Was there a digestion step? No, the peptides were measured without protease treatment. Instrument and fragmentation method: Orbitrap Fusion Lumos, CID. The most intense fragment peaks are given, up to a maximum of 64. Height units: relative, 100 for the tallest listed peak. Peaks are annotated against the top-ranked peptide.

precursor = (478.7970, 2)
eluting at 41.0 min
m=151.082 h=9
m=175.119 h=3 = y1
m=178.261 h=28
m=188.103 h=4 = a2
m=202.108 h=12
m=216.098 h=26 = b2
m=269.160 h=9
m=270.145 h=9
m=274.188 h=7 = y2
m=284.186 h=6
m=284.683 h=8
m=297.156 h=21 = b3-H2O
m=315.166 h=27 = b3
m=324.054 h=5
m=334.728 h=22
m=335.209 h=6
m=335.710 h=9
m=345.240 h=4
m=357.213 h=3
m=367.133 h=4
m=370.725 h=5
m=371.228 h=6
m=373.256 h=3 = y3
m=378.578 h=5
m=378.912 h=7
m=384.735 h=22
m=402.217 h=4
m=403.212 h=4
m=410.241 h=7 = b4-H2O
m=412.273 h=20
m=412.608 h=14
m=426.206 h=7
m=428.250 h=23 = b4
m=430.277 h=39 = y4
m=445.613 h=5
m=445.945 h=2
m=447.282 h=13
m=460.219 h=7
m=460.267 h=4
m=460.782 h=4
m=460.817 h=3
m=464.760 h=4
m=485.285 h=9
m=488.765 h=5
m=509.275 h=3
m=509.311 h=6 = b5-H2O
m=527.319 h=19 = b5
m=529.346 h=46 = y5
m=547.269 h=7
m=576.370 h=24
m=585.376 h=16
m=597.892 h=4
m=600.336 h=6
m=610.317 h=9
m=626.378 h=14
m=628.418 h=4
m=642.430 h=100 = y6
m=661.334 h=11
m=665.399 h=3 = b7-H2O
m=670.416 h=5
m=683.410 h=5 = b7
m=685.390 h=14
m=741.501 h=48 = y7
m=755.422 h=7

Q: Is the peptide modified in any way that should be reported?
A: No, none.

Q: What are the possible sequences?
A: NTVIVGVVR
Est. probability: 99%

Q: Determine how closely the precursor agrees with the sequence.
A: The calculated value is m/z 478.7980, and the resulting error is -2.1 ppm.

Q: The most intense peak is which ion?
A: m/z 642.430 is due to y6, that is, the last 6 residues (IVGVVR), charge 1+.